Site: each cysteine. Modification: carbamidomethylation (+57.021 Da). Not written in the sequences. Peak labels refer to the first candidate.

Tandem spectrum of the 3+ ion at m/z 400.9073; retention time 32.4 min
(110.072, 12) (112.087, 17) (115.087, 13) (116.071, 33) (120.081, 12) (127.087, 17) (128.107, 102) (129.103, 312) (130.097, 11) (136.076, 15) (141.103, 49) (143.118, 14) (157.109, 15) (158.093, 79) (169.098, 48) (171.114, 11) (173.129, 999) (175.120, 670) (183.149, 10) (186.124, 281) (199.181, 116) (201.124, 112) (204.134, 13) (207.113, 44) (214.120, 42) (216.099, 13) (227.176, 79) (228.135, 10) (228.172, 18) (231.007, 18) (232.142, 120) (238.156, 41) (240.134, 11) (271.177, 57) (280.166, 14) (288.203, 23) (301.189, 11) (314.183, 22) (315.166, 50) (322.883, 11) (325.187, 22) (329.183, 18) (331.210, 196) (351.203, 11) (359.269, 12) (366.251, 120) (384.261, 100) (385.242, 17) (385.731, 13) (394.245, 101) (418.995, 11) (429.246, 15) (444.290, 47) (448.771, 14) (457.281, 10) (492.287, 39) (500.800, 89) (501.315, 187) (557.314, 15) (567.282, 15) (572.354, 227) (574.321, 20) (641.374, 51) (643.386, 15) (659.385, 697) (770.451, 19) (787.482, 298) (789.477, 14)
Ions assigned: 112.09 imm R-NH3 | 143.12 GL-CO internal | 157.11 y1-H2O+ | 158.09 y1-NH3+ | 171.11 GL internal | 173.13 a2+ | 175.12 y1+ | 186.12 NV-CO internal | 201.12 b2+ | 214.12 NV internal | 216.10 SAG internal | 228.14 IN internal | 228.17 VK internal | 232.14 y2+ | 314.18 y3-NH3+ | 315.17 b3+ | 329.18 SAGL internal | 331.21 y3+ | 385.24 y8-H2O++ | 385.73 y8-NH3++ | 394.25 y8++ | 429.25 NVKS internal | 444.29 y4+ | 492.29 y10-NH3++ | 500.80 y10++ | 501.32 y5+ | 572.35 y6+ | 641.37 y7-H2O+ | 659.39 y7+ | 770.45 y8-NH3+ | 787.48 y8+
Peptide: SINVKSAGLVGR 0.99
Modifications: none
Formula: C51H93N17O16
Calculated monoisotopic mass: 1199.6986 Da
Precursor mass error: +1.2 ppm
Matched intensity: 76%
Protein match: Bone morphogenetic protein 5 (BMP5, P22003)
Location: 280-291
Observed mass: 1199.700 Da
Residues whose order the peaks leave open: S1-I2

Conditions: Sample source (organism): Homo sapiens. The proteins underwent trypsin digestion. The data were collected using HCD fragmentation.